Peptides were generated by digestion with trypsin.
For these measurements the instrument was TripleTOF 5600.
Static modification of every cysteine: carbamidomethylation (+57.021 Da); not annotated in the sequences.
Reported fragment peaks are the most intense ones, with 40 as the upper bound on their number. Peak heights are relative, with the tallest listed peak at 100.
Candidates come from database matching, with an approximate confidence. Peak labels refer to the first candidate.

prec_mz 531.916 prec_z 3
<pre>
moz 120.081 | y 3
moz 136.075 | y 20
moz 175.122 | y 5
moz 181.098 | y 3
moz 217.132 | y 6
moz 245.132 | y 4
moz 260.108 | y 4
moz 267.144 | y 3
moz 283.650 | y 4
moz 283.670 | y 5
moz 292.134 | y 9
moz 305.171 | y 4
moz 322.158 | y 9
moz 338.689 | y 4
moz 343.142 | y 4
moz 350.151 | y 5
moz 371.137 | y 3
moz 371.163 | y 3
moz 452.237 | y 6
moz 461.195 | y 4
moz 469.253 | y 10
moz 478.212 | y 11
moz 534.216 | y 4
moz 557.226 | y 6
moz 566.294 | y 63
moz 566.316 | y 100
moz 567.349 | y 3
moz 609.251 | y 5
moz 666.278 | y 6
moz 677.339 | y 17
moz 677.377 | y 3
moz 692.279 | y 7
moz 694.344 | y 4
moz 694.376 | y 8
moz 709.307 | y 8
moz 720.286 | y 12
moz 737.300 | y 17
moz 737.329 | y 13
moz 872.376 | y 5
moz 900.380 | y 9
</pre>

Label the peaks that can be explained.
y1 +R at 175.122, y3 +FF at 469.253, y4 +P at 566.316, y5 +Q at 694.376, b2 +WY at 350.151, b3 +Q at 478.212, b4 +M at 609.251, b5 +G at 666.278, b6 +A at 737.300, b7 +Y at 900.380, y3-NH3 at 452.237, y5-NH3 at 677.339, b3-NH3 at 461.195, b6-NH3 at 720.286, a2 at 322.158, PF internal at 245.132, QM internal at 260.108, YQ internal at 292.134, immonium F at 120.081, immonium Y at 136.075

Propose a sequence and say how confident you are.
WYQMGAYQPFFR
Est. probability: 0.99

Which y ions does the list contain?
y1, y3, y4 and y5.